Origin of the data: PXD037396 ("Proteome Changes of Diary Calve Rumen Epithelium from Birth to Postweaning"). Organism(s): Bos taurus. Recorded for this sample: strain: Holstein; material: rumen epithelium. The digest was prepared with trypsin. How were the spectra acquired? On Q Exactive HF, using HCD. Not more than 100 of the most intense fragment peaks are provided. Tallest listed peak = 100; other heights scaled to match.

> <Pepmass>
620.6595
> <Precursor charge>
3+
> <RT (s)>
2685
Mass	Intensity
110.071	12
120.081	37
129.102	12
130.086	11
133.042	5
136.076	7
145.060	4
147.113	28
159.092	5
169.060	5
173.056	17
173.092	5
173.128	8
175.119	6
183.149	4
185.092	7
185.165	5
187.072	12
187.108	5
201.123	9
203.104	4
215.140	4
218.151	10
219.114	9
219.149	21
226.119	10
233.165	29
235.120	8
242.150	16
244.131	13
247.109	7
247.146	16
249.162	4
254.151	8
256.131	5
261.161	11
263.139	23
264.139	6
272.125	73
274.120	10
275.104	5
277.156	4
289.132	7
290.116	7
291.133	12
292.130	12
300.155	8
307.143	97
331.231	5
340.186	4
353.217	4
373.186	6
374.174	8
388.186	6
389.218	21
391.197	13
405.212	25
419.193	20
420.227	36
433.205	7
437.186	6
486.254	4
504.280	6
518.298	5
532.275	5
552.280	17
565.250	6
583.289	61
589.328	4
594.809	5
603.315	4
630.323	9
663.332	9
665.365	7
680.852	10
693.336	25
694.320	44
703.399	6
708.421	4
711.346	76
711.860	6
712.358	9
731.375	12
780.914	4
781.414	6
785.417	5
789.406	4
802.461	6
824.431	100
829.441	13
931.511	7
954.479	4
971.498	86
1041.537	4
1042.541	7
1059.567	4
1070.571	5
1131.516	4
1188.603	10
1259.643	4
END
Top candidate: EGIVTTAEQEVKEDIAK
ID confidence: probable
Calculated mass: 1858.9524 Da
Bond coverage: 13 of 16
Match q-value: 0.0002
Protein: Heat shock protein 75 kDa, mitochondrial (TRAP1, Q2TBI4)
Protein positions: 449-465
Precursor neutral mass: 1858.957 Da
Assignments: y1-H2O 129.10 | y1-NH3 130.09 | y1 147.11 | b2-H2O 169.06 | b2 187.07 | y2-NH3 201.12 | y2 218.15 | b3 300.16 | y3 331.23 | y10^2 594.81 | y11^2 630.32 | y12^2 680.85 | y6 703.40 | y13^2 731.38 | y14^2 780.91 | y14^2 M+1 781.41 | y7 802.46 | y8 931.51 | y9-NH3 1042.54 | y9 1059.57 | y10 1188.60 | y11 1259.64